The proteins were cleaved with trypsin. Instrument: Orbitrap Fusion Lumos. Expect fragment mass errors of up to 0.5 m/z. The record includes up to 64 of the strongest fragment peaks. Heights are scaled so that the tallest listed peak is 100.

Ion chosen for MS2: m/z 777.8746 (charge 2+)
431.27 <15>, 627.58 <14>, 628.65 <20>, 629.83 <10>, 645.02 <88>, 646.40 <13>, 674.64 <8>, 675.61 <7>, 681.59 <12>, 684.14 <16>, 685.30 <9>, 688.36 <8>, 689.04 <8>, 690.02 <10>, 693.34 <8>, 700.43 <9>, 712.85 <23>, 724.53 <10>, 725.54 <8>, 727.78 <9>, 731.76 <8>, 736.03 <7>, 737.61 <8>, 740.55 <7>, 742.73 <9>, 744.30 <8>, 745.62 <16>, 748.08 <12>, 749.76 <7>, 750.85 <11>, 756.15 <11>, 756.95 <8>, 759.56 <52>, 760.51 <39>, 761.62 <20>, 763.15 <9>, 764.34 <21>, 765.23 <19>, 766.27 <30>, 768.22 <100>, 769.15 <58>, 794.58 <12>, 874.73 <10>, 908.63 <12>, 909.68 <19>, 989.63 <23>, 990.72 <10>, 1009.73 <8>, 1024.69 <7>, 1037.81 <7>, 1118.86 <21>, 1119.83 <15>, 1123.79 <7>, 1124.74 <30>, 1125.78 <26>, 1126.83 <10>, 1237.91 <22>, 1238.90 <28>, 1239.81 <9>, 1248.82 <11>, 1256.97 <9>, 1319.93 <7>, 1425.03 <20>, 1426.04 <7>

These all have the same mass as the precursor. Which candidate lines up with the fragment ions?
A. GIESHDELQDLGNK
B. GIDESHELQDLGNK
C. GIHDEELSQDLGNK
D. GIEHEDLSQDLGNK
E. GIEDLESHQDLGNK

GIEHEDLSQDLGNK, candidate D.

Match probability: 0.99
Labelled peaks: b10 1124.74; b10 13C 1125.78; y9 989.63; b11 1237.91; y10 1118.86; y11 2+ 628.65; y4 431.27; y10 13C 1119.83; b7 794.58; b6 681.59; y9 13C 990.72; y8 874.73; b9 1009.73; y6 674.64; y13 2+ 749.76; y13-H2O 2+ 740.55